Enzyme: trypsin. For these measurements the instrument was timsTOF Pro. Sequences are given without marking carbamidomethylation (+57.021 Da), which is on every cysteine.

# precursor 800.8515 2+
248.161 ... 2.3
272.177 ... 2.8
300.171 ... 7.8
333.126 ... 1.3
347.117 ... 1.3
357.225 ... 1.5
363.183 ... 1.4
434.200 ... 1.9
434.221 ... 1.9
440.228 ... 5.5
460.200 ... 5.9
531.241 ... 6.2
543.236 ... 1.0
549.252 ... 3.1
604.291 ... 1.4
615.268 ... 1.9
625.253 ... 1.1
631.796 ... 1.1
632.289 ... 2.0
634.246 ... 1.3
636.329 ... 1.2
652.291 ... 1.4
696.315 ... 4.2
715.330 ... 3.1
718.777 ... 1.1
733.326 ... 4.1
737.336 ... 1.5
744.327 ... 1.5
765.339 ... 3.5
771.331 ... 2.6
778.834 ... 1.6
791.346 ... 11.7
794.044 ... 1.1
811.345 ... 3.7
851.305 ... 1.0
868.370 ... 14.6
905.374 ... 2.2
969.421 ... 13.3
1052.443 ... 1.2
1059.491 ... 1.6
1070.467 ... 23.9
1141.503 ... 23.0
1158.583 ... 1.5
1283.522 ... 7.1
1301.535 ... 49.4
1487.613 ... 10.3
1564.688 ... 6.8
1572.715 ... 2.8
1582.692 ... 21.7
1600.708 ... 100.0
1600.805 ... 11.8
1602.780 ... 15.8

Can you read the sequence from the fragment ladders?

A precursor at m/z 800.8515 with charge 2+ means a neutral mass of 1599.688 Da.

y ions: C-terminus first, starting mass water plus a proton (19.018):
y2 248.161: +229.143 = a mass that would fit K + T
y3 363.183: +115.022 = D
y4 434.221: +71.038 = A
y5 549.252: +115.031 = D
y6 696.315: +147.063 = F
y7 811.345: +115.030 = D
y8 868.370: +57.025 = G
y9 969.421: +101.051 = T
y10 1070.467: +101.046 = T
y11 1141.503: +71.036 = A
y12 1301.535: +160.032 = C(+57.02)
y13 1487.613: +186.078 = W
From the last y ion up to MH+: 113.08 = L/I

b series | from N-terminus | start H+ (1.007):
b2 300.171: +299.164 = a mass that would fit L/I + W
b3 460.200: +160.029 = C(+57.02)
b4 531.241: +71.041 = A
b5 632.289: +101.048 = T
b6 733.326: +101.037 = T
b8 905.374: +172.048 = a mass that would fit D + G
b9 1052.443: +147.069 = F

So far the sequence reads LWCATTGDFDAD{229.143}, with masses in place of the unread parts. Read L as L or I.

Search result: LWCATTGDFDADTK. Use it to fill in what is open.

TK weighs 229.143, for the gap of 229.143.
The whole peptide comes to 1599.688 Da, against 1599.688 measured.

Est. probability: 99%
Explained peaks: 248.161: y2 | 272.177: a2 | 300.171: b2 | 347.117: internal WC | 363.183: y3 | 434.221: y4 | 460.200: b3 | 531.241: b4 | 549.252: y5 | 604.291: a5 | 632.289: b5 | 696.315: y6 | 715.330: b6-H2O | 733.326: b6 | 811.345: y7 | 868.370: y8 | 905.374: b8 | 969.421: y9 | 1052.443: b9 | 1070.467: y10 | 1141.503: y11 | 1283.522: y12-H2O | 1301.535: y12 | 1487.613: y13